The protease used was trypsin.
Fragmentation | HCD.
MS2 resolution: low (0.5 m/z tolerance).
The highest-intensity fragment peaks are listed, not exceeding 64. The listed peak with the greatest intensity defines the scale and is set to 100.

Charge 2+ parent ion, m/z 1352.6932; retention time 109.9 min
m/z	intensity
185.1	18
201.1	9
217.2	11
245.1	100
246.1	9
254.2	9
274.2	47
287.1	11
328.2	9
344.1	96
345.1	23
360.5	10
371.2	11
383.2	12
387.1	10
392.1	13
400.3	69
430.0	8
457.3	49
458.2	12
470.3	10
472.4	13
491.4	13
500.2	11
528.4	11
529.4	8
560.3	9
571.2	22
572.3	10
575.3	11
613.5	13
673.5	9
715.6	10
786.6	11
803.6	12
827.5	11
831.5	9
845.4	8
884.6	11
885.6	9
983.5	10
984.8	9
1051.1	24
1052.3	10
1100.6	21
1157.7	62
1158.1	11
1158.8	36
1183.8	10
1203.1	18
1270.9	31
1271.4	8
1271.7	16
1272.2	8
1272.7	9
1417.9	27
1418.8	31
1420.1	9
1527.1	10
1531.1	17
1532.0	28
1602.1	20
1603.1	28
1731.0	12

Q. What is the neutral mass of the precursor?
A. In daltons, 2703.372, from (m/z − 1.00728) × 2.

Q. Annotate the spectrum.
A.
400.3 → y4
528.4 → y5 +K
827.5 → y7 +WL
884.6 → y8 +G
1100.6 → y10 +SE
1157.7 → y11 +G
1270.9 → y12 +L
1417.9 → y13 +F
1531.1 → y14 +L
1602.1 → y15 +A
1731.0 → y16 +E
1051.1 → y19(2+) +PSW
245.1 → b2 +DE
344.1 → b3 +V
457.3 → b4 +L
383.2 → y4-NH3
217.2 → a2
673.5 → a6
458.2 → b4+i

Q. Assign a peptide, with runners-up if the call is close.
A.
  DEVLFPSWEALFLGSEGWLKPGAR, 99%